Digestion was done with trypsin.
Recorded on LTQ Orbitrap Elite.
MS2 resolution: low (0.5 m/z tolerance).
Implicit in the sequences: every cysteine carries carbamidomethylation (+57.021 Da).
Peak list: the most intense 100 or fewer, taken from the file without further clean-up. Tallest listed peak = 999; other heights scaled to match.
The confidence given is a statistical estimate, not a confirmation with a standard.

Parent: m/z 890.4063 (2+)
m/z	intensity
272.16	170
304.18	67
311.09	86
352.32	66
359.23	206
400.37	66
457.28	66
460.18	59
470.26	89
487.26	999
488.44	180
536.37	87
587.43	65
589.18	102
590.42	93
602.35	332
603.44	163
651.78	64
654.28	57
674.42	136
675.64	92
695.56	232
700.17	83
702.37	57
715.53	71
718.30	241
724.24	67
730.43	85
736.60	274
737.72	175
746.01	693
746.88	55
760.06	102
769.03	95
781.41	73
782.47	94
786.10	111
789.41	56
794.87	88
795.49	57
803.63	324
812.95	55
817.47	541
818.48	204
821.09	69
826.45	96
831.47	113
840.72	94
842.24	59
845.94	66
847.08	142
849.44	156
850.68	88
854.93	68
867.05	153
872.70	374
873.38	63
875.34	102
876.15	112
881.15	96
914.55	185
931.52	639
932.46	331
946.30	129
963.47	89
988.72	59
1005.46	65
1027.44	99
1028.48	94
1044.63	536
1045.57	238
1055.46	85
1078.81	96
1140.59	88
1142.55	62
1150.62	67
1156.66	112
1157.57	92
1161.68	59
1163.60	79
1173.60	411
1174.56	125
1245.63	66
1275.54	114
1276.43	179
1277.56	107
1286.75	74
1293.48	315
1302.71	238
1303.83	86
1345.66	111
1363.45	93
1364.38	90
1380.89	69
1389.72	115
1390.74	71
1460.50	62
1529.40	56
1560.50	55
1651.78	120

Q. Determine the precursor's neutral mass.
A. It is 1778.798 Da, since (m/z − 1.00728) × 2 gives that value.

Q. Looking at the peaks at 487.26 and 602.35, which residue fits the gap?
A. The residue matching the gap of 115.09 is aspartate (D), residue mass 115.03.

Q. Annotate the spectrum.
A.
  400.37 y3 +PRK
  487.26 y4 +S
  602.35 y5 +D
  730.43 y6 +Q
  817.47 y7 +S
  931.52 y8 +N
  1044.63 y9 +L
  1173.60 y10 +E
  587.43 y10++
  1302.71 y11 +E
  651.78 y11++
  1389.72 y12 +S
  695.56 y12++
  746.01 y13++ +T
  803.63 y14++ +D
  847.08 y15++ +S
  849.44 b8
  963.47 b9 +N
  1293.48 b12 +SQD
  470.26 y4-NH3
  457.28 y8-H2O++
  1156.66 y10-NH3
  272.16 b3-H2O
  460.18 b5-H2O
  589.18 b6-H2O
  718.30 b7-H2O
  831.47 b8-H2O
  1275.54 b12-H2O
  1150.62 a11
  488.44 y4 iso1
  603.44 y5 iso1
  818.48 y7 iso1
  932.46 y8 iso1
  1045.57 y9 iso1
  1157.57 y10-NH3 iso1
  1174.56 y10 iso1
  1303.83 y11 iso1
  1390.74 y12 iso1

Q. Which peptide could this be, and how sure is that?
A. SSDTSEELNSQDSPRK - confident

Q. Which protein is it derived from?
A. Na(+)/H(+) exchange regulatory cofactor NHE-RF (NHERF1, A0A8P0SA85), residues 297 to 312; number of other genes with the same peptide: 1.

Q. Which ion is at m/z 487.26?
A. At m/z 487.26 the ion is y4, which denotes the last 4 residues (SPRK), charge 1+.

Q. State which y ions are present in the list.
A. y3, y4, y5, y6, y7, y8, y9, y10, y11, y12, y13, y14 and y15.